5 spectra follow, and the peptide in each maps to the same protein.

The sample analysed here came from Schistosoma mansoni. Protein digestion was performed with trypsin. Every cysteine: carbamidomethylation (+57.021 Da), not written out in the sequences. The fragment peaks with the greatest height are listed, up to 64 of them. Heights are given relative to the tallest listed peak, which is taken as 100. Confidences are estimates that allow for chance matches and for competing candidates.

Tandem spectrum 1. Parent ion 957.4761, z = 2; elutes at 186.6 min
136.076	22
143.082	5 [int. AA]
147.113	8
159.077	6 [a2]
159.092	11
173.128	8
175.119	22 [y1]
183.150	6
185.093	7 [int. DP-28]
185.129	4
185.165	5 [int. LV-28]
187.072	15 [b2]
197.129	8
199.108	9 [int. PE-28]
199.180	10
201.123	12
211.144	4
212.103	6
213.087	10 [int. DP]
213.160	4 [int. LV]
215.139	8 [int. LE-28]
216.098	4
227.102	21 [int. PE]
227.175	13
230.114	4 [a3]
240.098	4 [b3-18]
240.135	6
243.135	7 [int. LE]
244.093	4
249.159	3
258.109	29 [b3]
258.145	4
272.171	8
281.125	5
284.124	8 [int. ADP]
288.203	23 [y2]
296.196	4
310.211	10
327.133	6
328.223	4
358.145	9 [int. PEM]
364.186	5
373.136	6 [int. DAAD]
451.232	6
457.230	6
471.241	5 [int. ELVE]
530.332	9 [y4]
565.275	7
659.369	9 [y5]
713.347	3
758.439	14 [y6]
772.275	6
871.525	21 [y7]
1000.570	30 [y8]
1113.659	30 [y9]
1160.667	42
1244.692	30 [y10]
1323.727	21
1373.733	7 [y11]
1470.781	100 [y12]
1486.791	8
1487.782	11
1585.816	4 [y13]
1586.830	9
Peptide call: ADAADPEMLELVELEIR
Match confidence: near certain, 99%

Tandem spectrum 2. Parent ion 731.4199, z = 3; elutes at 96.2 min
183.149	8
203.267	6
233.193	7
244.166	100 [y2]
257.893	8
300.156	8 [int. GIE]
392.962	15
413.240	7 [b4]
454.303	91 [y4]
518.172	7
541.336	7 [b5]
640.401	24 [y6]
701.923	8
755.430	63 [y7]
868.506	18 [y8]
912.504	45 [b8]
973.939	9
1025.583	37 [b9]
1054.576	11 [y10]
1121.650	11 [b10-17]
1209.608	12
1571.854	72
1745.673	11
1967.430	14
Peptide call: LGIEKIEELLDAIDSVPLPK
Match confidence: near certain, 99%

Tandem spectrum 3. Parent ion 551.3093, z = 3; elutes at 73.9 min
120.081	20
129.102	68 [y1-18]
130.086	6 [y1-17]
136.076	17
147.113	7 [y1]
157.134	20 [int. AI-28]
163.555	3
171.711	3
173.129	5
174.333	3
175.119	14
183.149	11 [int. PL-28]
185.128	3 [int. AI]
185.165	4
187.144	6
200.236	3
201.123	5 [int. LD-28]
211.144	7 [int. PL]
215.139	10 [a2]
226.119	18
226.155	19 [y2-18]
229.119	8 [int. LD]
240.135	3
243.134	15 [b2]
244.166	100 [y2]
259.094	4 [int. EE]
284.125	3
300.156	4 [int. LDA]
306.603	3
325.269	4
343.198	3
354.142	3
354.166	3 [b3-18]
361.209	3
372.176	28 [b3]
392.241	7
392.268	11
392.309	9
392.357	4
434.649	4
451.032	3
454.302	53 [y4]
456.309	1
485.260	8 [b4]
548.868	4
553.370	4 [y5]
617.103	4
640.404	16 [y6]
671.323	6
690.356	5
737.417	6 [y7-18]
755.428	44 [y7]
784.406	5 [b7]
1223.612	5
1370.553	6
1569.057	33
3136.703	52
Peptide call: IEELLDAIDSVPLPK
Match confidence: near certain, 99%

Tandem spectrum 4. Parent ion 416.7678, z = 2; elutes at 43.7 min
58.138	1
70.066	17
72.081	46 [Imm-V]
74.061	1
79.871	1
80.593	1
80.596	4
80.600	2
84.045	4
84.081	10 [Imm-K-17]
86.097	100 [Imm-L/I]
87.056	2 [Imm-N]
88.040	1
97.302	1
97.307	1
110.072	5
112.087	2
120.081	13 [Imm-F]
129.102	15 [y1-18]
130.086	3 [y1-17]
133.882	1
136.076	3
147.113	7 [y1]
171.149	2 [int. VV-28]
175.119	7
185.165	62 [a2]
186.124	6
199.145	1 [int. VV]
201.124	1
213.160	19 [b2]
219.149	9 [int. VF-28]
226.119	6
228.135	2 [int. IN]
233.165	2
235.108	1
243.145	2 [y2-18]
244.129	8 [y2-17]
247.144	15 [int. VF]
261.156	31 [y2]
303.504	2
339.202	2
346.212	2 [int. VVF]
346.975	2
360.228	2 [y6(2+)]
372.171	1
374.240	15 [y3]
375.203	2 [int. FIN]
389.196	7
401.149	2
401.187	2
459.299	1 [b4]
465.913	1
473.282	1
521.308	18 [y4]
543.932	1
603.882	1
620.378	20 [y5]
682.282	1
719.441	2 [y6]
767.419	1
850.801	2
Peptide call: LVVFINK
Match confidence: near certain, 99%

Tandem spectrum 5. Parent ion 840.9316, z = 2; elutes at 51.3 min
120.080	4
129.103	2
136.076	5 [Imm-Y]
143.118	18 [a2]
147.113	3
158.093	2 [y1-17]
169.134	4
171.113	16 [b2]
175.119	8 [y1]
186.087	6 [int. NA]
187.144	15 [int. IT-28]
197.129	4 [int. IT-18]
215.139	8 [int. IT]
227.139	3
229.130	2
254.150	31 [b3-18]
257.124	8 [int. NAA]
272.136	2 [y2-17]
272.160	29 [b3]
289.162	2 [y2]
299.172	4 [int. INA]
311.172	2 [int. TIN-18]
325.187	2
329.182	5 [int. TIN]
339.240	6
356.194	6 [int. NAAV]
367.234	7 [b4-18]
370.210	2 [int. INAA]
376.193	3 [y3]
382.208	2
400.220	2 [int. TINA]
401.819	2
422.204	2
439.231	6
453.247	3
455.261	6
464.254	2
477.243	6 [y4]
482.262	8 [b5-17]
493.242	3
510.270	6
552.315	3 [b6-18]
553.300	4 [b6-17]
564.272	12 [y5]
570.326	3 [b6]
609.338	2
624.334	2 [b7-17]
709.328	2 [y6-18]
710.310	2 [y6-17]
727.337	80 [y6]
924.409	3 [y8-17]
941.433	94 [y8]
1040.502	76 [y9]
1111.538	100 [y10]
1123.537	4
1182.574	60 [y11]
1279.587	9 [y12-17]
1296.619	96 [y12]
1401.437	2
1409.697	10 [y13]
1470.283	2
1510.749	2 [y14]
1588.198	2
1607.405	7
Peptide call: GITINAAVVDYSTSNR
Match confidence: near certain, 99%

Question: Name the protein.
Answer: Elongation factor Tu (G4V780).

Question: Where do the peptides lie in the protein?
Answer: GITINAAVVDYSTSNR (95-110), LVVFINK (166-172), ADAADPEMLELVELEIR (173-189), LGIEKIEELLDAIDSVPLPK (220-239), IEELLDAIDSVPLPK (225-239).

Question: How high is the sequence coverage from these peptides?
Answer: Covered residues: 60/438 (14%).